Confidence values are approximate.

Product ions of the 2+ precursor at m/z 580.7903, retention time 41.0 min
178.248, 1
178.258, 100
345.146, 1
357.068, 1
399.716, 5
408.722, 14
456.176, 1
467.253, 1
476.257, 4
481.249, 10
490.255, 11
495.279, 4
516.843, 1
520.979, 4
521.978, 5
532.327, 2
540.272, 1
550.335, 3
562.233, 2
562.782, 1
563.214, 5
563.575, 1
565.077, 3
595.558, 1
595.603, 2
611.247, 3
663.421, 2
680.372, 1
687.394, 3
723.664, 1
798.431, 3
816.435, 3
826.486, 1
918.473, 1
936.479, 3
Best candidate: HSVLIHEYY [very high]
PTMs: none | Formula: C55H77N13O15 | Theoretical neutral mass: 1159.5662 Da | Mass error: -0.1 ppm | Intensity explained: 30% | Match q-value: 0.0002 | Precursor neutral mass: 1159.566 Da | Order not shown by the fragments: H1-S2, V3-I5
Peak labels: 345.146: y(2), 611.247: y(4), 936.479: y(7), 550.335: b(5), 687.394: b(6), 816.435: b(7), 408.722: b(7)^2+, 490.255: b(8)^2+, 456.176: y(3)-18, 918.473: y(7)-18, 532.327: b(5)-18, 798.431: b(7)-18, 399.716: b(7)-18^2+, 481.249: b(8)-18^2+

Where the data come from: Sample source (organism): Homo sapiens. Recorded for this sample: material: brain tumor tissue; clinical group: medulloblastoma; extract: HLA class I immunoprecipitation (W6/32). No digest: the peptides were measured without adding a protease. Acquisition details: instrument Orbitrap Fusion Lumos, fragmentation CID.